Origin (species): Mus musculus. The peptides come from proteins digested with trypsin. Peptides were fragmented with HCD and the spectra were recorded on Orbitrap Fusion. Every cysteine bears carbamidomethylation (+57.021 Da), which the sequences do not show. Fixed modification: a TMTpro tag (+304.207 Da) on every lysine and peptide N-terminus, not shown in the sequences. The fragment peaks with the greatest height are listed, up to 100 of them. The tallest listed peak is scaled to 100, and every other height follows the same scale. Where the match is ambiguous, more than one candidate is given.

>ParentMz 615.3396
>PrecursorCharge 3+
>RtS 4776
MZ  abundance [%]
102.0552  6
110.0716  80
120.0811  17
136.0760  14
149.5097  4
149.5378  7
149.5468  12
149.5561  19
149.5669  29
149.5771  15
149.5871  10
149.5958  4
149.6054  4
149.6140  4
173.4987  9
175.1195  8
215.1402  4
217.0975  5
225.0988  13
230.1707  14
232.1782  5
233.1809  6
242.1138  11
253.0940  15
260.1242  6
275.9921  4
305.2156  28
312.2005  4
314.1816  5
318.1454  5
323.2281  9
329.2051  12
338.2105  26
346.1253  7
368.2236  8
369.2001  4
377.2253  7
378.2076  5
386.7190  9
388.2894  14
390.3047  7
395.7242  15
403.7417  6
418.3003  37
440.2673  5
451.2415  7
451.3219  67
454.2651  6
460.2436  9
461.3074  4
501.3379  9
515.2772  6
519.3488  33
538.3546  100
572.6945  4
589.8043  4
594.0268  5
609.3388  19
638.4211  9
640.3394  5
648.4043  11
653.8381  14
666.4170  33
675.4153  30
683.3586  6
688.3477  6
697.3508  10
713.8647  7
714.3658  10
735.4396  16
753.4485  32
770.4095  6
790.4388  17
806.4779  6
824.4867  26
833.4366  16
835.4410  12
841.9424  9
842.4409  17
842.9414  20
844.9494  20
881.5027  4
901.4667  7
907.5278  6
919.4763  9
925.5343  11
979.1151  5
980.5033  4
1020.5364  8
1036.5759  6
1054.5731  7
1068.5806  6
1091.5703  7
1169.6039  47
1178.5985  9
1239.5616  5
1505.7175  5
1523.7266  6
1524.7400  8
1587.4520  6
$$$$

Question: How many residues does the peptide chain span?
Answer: A total of 11 residues.

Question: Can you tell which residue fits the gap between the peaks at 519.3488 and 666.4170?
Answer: The distance between the peaks is 147.0682, which fits the residue mass of phenylalanine (F), 147.0684.

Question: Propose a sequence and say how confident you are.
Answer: LTFSATEDHSK
Estimated confidence: 0.99

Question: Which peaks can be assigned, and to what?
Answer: y2 = 538.3546; imm. H = 110.0716; y1 = 451.3219; b8 = 1169.6039; b1 = 418.3003; b3 = 666.4170; b2 = 519.3488; b4 = 753.4485; y3 = 675.4153; tag ion = 305.2156; y3++ = 338.2105; b5 = 824.4867; precursor-H2O+++ = 609.3388; y4 = 790.4388; imm. F = 120.0811; b4-H2O = 735.4396; y4++ = 395.7242; int DH = 253.0940; b9++ = 653.8381; int HS = 225.0988; y3-H2O++ = 329.2051; b3-H2O = 648.4043; b6 = 925.5343; int SAT-H2O = 242.1138; y10++ M+1 = 714.3658; b10++ = 697.3508; y5++ = 460.2436; y5 = 919.4763; y4-H2O++ = 386.7190; y8 = 1178.5985; a3 = 638.4211; b2-H2O = 501.3379; y6 = 1020.5364; a1 = 390.3047; y10++ = 713.8647; y5-H2O = 901.4667; int TED = 346.1253; b7 = 1054.5731; y7 = 1091.5703; y5-H2O++ = 451.2415; imm. E = 102.0552; b6-H2O = 907.5278; b7-H2O = 1036.5759; b10-H2O++ = 688.3477; int SAT = 260.1242; b5-H2O = 806.4779; y8++ = 589.8043

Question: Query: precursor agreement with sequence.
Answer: Calculated m/z 615.3397 implies an error of -0.2 ppm.